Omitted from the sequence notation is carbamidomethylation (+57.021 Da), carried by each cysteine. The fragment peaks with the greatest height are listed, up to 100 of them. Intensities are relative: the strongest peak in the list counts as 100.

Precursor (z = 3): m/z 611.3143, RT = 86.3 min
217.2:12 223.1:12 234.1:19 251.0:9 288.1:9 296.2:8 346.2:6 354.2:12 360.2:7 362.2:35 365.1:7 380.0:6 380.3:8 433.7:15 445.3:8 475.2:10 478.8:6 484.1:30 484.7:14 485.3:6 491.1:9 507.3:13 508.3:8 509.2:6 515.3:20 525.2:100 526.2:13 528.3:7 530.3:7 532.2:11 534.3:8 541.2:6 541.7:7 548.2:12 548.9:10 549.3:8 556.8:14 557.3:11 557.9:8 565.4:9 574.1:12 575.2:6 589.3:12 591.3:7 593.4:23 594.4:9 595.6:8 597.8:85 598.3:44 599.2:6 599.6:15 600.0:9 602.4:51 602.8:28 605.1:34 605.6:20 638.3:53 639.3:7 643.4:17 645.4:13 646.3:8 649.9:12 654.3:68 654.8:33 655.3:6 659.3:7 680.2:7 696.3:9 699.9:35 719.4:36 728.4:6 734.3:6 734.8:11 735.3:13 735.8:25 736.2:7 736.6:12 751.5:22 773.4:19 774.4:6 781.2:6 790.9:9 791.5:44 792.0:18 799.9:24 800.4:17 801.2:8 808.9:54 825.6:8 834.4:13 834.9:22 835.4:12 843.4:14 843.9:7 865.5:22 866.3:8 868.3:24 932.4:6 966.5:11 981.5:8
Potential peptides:
- HEIPGGQFTNLLYQSK (0.99)
Modified residues: none; Formula: C83H126N22O25; Monoisotopic mass: 1830.9264 Da; Precursor mass error: -2.9 ppm; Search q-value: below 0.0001; Organism: Prymnesium parvum; Order taken from the database: H1-I3, P4-G5
Ion assignments: 217.2 (y2-NH3) | 234.1 (y2) | 296.2 (b6^2) | 360.2 (b7^2) | 362.2 (y3) | 380.3 (b3) | 484.1 (y8^2 or b9^2) | 525.2 (y4) | 526.2 (y4 iso1) | 534.3 (b5) | 541.2 (b10^2) | 557.3 (y9^2) | 591.3 (b6) | 597.8 (b11^2) | 605.6 (parent-H2O^3) | 638.3 (y5) | 639.3 (y5 iso1) | 649.9 (y11^2) | 654.3 (b12^2) | 719.4 (b7) | 735.8 (b13^2) | 751.5 (y6) | 799.9 (b14^2) | 843.4 (b15^2) | 865.5 (y7) | 966.5 (y8)

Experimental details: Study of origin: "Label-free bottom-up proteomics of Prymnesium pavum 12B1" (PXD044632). This sample is of Prymnesium parvum origin. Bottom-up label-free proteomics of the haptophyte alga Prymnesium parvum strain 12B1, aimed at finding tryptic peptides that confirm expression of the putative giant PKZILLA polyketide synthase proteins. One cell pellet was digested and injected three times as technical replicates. Sample details: strain: 12B1; material: lyophilized cell pellet; extract: tryptic peptides (urea/SDS lysate). Digestion was done with trypsin. Spectra from Orbitrap Fusion, fragmentation method CID. Fragment m/z values are accurate only to about 0.5.